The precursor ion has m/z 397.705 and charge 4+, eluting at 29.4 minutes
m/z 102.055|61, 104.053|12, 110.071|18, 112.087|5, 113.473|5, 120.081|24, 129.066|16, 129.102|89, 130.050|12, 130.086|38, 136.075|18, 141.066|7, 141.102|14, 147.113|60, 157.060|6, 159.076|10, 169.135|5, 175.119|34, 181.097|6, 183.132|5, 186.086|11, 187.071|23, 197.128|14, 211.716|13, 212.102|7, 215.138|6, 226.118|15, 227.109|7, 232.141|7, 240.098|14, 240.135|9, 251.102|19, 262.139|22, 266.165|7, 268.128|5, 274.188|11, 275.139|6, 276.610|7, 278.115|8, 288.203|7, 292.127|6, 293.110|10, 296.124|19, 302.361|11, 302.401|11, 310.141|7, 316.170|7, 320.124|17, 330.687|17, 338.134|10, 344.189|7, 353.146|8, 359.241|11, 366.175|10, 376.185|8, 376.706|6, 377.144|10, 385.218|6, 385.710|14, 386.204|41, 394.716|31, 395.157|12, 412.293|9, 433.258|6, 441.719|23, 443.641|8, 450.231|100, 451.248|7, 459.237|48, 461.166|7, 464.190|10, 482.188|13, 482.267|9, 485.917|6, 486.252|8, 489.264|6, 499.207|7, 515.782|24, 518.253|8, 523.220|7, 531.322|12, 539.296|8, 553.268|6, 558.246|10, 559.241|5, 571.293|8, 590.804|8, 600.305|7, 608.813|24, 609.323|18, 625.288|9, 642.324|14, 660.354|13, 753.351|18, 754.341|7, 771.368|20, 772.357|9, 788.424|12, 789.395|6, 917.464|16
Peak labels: 147.113 -> y1, 262.139 -> y2, 531.322 -> y4, 266.165 -> y4^2, 660.354 -> y5, 330.687 -> y5^2, 788.424 -> y6, 394.716 -> y6^2, 917.464 -> y7, 459.237 -> y7^2, 515.782 -> y8^2, 344.189 -> y8^3, 608.813 -> y10^2, 558.246 -> b5, 129.102 -> y1-H2O, 130.086 -> y1-NH3, 385.710 -> y6-H2O^2, 386.204 -> y6-NH3^2, 450.231 -> y7-H2O^2, 571.293 -> y9-H2O^2, 600.305 -> y10-NH3^2, 385.218 -> RID internal, 102.055 -> immonium E, 112.087 -> immonium R-NH3, 559.241 -> b5 13C, 609.323 -> y10^2 13C
Assignment: NEKGEIEQERIDK (low); or NEKGEIEQERLDK (low)
The I/L forms fit the peaks equally well.

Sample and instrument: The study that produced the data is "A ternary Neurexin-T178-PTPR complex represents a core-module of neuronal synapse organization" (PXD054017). Organisms in this study: Mus musculus and Rattus norvegicus. The sample: material: brain membrane fraction; treatment: none (input membranes); method: Q Exactive HF-X, HCD top25. Protease: trypsin. Fragmentation | HCD.